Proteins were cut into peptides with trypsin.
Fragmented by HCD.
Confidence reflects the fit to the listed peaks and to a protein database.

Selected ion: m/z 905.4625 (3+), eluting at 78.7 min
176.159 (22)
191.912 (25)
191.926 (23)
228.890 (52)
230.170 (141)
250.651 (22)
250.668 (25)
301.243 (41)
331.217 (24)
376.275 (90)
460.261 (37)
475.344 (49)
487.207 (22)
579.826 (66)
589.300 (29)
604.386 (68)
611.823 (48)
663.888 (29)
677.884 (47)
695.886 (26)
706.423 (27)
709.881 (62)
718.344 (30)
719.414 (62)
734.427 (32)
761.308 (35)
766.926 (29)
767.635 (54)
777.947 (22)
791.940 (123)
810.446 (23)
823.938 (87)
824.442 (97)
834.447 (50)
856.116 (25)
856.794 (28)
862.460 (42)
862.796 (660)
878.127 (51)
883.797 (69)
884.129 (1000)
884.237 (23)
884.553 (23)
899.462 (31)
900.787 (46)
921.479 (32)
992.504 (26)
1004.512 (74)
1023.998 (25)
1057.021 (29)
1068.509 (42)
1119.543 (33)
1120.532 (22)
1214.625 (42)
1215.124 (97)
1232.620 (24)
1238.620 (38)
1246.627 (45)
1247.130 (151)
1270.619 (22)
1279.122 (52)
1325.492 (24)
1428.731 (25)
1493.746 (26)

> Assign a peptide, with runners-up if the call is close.
[TMT6plex]-TEEEM[Oxidation]K[TMT6plex]PVLDM[Oxidation]SDDEVK[TMT6plex]
Reliability: 99%
Not ruled out: n/a

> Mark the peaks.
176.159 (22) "n/a"
191.912 (25) "n/a"
191.926 (23) "n/a"
228.890 (52) "n/a"
230.170 (141) "tag ion"
250.651 (22) "n/a"
250.668 (25) "n/a"
301.243 (41) "n/a"
331.217 (24) "b(1)"
376.275 (90) "y(1)"
460.261 (37) "b(2)"
475.344 (49) "y(2)"
487.207 (22) "n/a"
579.826 (66) "n/a"
589.300 (29) "b(3)"
604.386 (68) "y(3)"
611.823 (48) "b(6)++"
663.888 (29) "n/a"
677.884 (47) "n/a"
695.886 (26) "n/a"
706.423 (27) "n/a"
709.881 (62) "b(8)++"
718.344 (30) "b(4)"
719.414 (62) "y(4)"
734.427 (32) "n/a"
761.308 (35) "n/a"
766.926 (29) "n/a"
767.635 (54) "n/a"
777.947 (22) "n/a"
791.940 (123) "n/a"
810.446 (23) "n/a"
823.938 (87) "b(10)++"
824.442 (97) "b(10)++ isotope"
834.447 (50) "y(5)"
856.116 (25) "n/a"
856.794 (28) "n/a"
862.460 (42) "n/a"
862.796 (660) "n/a"
878.127 (51) "n/a"
883.797 (69) "n/a"
884.129 (1000) "prec-CH4SO+++"
884.237 (23) "n/a"
884.553 (23) "n/a"
899.462 (31) "prec-H2O+++"
900.787 (46) "n/a"
921.479 (32) "y(6)"
992.504 (26) "n/a"
1004.512 (74) "y(7)-CH4SO"
1023.998 (25) "n/a"
1057.021 (29) "n/a"
1068.509 (42) "y(7)"
1119.543 (33) "y(15)-NH3++"
1120.532 (22) "n/a"
1214.625 (42) "n/a"
1215.124 (97) "n/a"
1232.620 (24) "y(9)-CH4SO"
1238.620 (38) "n/a"
1246.627 (45) "n/a"
1247.130 (151) "n/a"
1270.619 (22) "n/a"
1279.122 (52) "n/a"
1325.492 (24) "n/a"
1428.731 (25) "n/a"
1493.746 (26) "n/a"